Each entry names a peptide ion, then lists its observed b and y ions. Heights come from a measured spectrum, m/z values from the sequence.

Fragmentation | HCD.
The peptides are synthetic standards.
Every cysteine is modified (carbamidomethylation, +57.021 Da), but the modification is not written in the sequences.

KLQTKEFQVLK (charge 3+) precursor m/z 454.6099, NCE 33
147.113		999 y1
260.197		656 y2
763.435		551 y6
634.392		476 y5
992.578		356 y8
551.816		352 b9 2+
617.364		318 y10 2+
359.265		301 y3
242.186		232 b2
487.324		227 y4
471.293		218 b4
438.253		209 b7 2+
891.530		207 y7
370.245		120 b3
599.388		98 b5
502.282		82 b8 2+
1003.557		70 b8
496.792		70 y8 2+
446.269		65 y7 2+
560.822		63 y9 2+
364.719		53 b6 2+
728.430		49 b6
608.358		42 b10 2+

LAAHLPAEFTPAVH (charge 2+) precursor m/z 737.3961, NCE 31
968.484		999 y9
506.309		949 b5
156.077		898 y1
393.224		849 b4
423.235		658 y4
255.145		180 y2
1081.568		136 y10
1318.715		114 b13
1051.557		106 b10
524.283		95 y5
1219.647		86 b12
671.351		63 y6
609.817		62 y11 2+
610.327		56 b12 2+
645.336		53 y12 2+
803.441		53 b8
185.128		48 b2
800.394		38 y7
674.398		35 b7
526.282		32 b10 2+
871.431		31 y8
326.182		28 y3
541.287		24 y10 2+
680.854		21 y13 2+
1218.627		20 y11
484.745		18 y9 2+
475.758		15 b9 2+
574.809		15 b11 2+
603.361		13 b6
256.166		12 b3

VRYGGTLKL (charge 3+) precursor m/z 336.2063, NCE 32
260.197		999 y2
256.177		779 b2
533.283		479 b5
373.281		288 y3
476.262		256 b4
132.102		183 y1
187.144		157 y3 2+
419.240		111 b3
634.331		78 b6
237.668		47 y4 2+
474.329		44 y4
531.350		43 y5
588.372		37 y6
438.259		36 b8 2+
747.415		21 b7
454.272		19 y8 2+
210.124		16 b3 2+
238.634		11 b4 2+
267.145		8 b5 2+

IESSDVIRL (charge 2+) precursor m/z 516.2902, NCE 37
789.446		999 y7
918.489		425 y8
500.355		295 y4
243.134		253 b2
702.414		150 y6
900.479		133 b8
615.382		107 y5
288.203		84 y2
401.287		76 y3
132.102		65 y1
330.166		13 b3

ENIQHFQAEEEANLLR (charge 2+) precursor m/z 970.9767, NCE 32
1319.659		999 y11
1456.718		758 y12
728.863		634 y12 2+
1172.591		496 y10
1044.532		420 y9
244.093		393 b2
622.294		262 b5
973.495		243 y8
175.119		195 y1
586.367		170 y5
844.452		161 y7
1584.776		150 y13
357.177		136 b3
897.421		132 b7
769.363		131 b6
849.434		128 y14 2+
715.410		110 y6
678.297		82 b11 2+

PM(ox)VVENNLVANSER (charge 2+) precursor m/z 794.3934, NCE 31
245.095		999 b2
1145.555		715 y10
344.164		585 b3
1244.623		532 y11
1343.691		478 y12
576.274		447 y5
1016.512		409 y9
675.342		304 y6
443.232		249 b4
788.426		213 y7
902.469		187 y8
505.237		132 y4
572.275		125 b5
175.119		111 y1
391.194		83 y3
913.445		56 b8
686.318		53 b6
304.162		30 y2
745.867		28 y13 2+
800.361		28 b7
1012.513		25 b9
573.281		19 y10 2+

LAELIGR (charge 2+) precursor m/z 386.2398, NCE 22
587.351		999 y5
185.128		540 b2
658.388		441 y6
458.309		321 y4
345.224		236 y3
232.140		180 y2
314.171		171 b3
427.255		54 b4
329.698		21 y6 2+
294.179		18 y5 2+
175.119		15 y1
540.339		8 b5
229.658		3 y4 2+

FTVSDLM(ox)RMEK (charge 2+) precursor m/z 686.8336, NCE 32
1025.475		999 y8
249.123		882 b2
562.776		698 y9 2+
147.113		666 y1
1124.544		530 y9
613.299		528 y10 2+
938.443		370 y7
513.241		367 y8 2+
823.416		356 y6
1226.554		207 b10
710.332		197 y5
613.781		170 b10 2+
1225.592		159 y10
550.251		152 b5

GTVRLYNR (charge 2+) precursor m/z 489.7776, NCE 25
804.436		999 b7
175.119		825 y1
565.309		491 y4
690.393		324 b6
452.225		287 y3
414.246		249 b4
527.330		207 b5
159.076		196 b2
289.162		131 y2
410.743		80 y6 2+
402.722		49 b7 2+

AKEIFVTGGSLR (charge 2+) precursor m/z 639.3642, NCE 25
836.462		999 y8
1078.589		659 y10
590.326		658 y6
689.394		592 y7
200.139		497 b2
949.547		467 y9
329.182		371 b3
442.266		339 b4
489.278		290 y5
688.403		206 b6
589.334		201 b5
603.846		190 y11 2+
789.451		92 b7
432.257		56 y4
175.119		39 y1
846.472		19 b8
375.235		18 y3
288.203		13 y2
1103.609		10 b11
539.798		7 y10 2+
903.493		7 b9
990.525		7 b10
418.735		5 y8 2+

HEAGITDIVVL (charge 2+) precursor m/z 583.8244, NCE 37
724.326		999 b7
837.410		540 b8
508.251		210 b5
231.170		202 y2
936.479		182 b9
267.109		149 b2
395.167		78 b4
609.299		52 b6
132.102		51 y1
338.146		40 b3
362.667		11 b7 2+
1035.547		8 b10
419.209		8 b8 2+
305.153		7 b6 2+
254.629		7 b5 2+
330.239		3 y3

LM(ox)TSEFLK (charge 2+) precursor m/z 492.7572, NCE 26
724.388		999 y6
871.423		256 y7
261.127		160 b2
623.340		143 y5
147.113		99 y1
436.215		82 y7 2+
407.265		52 y3
260.197		47 y2
362.174		38 b3
536.308		19 y4
838.401		12 b7